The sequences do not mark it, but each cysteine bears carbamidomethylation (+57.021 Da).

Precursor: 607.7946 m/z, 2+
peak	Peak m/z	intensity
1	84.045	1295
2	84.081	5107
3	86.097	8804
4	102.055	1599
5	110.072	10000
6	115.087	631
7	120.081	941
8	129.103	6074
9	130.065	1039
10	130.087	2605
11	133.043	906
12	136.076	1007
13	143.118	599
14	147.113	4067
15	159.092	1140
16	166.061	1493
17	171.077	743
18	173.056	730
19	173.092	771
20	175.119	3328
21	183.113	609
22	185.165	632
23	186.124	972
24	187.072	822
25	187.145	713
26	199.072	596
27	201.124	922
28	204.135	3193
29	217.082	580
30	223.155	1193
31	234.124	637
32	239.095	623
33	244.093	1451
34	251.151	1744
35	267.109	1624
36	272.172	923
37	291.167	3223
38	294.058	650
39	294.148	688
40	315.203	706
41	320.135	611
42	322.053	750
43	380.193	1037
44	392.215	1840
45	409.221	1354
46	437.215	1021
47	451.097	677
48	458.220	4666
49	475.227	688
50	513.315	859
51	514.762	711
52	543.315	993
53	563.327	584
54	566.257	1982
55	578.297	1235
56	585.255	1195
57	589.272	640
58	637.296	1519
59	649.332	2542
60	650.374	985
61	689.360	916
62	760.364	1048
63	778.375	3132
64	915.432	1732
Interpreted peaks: 147.113 -> y1+ +K, 204.135 -> y2+ +G, 291.167 -> y3+ +S, 392.215 -> y4+ +T, 578.297 -> y5+ +W, 649.332 -> y6+ +A, 778.375 -> y7+ +E, 915.432 -> y8+ +H, 458.220 -> y8++, 514.762 -> y9++ +I, 187.072 -> b2+ +AD, 437.215 -> b4+ +IH, 566.257 -> b5+ +E, 637.296 -> b6+ +A, 129.103 -> y1-H2O+, 130.087 -> y1-NH3+, 186.124 -> y2-H2O+, 760.364 -> y7-H2O+, 409.221 -> a4+, 223.155 -> internal-IH-CO, 251.151 -> internal-IH, 267.109 -> internal-HE, 380.193 -> internal-IHE, 84.045 -> Imm-E-H2O, 84.081 -> Imm-K-NH3, 86.097 -> Imm-L/I, 102.055 -> Imm-E, 110.072 -> Imm-H, 159.092 -> Imm-W
Leading candidate: ADIHEAWTSGK (high)
Elemental formula: C53H79N15O18
Mass error: +1.6 ppm
Backbone bonds with an ion: 9 of 10
Measured neutral mass: 1213.575 Da
Order taken from the database: A1-D2

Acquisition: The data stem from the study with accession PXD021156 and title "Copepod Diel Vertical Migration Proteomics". Sample conditions: organism: Pleuromamma xiphias; material: whole body (single copepod); setting: open ocean, subtropical Atlantic, plankton tow. The peptides come from proteins digested with trypsin. Fragment spectra were generated by HCD and measured on Q Exactive.